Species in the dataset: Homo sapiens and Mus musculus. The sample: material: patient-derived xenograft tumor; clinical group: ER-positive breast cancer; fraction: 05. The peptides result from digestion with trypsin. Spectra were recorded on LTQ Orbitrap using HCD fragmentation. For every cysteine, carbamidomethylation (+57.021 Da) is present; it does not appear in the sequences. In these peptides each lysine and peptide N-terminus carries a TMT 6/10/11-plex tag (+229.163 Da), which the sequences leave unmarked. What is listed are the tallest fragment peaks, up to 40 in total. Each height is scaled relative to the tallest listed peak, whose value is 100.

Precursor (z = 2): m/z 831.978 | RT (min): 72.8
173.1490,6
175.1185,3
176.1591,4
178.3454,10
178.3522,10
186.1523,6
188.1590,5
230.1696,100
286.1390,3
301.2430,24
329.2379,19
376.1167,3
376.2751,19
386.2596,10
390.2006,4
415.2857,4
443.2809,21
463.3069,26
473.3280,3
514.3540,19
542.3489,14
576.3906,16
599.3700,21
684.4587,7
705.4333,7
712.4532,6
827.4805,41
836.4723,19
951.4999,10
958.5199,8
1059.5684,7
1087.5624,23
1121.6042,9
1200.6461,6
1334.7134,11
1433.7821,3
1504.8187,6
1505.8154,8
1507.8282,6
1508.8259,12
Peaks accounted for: y1 +K (376.28), y2 +S (463.31), y3 +I (576.39), y4 +E (705.43), y5 +M (836.47), y6 +D (951.50), y8 +GI (1121.60), y11 +GGV (1334.71), b1 +V (329.24), b2 +G (386.26), b3 +G (443.28), b4 +V (542.35), b5 +G (599.37), b6 +I (712.45), b7 +D (827.48), b8 +M (958.52), b9 +E (1087.56), b10 +I (1200.65), a1 (301.24), a3 (415.29), a4 (514.35), a6 (684.46), a9 (1059.57), int(GID) (286.14), int(DME) (376.12), cleaved tag (230.17)
Best match: VGGVGIDMEISK
Posterior probability: 99%
Chemical formula: C67[13C]8H129N15[15N]2O22S | Matched intensity: 84% | Backbone bonds with an ion: 11 of 11 | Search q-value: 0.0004 | Protein match: Dihydrolipoyl dehydrogenase, mitochondrial (DLD, P09622) | Protein positions: 248-259 | Protein's organism: Homo sapiens | Termini: one end was not made by the enzyme | Residues whose order the peaks leave open: none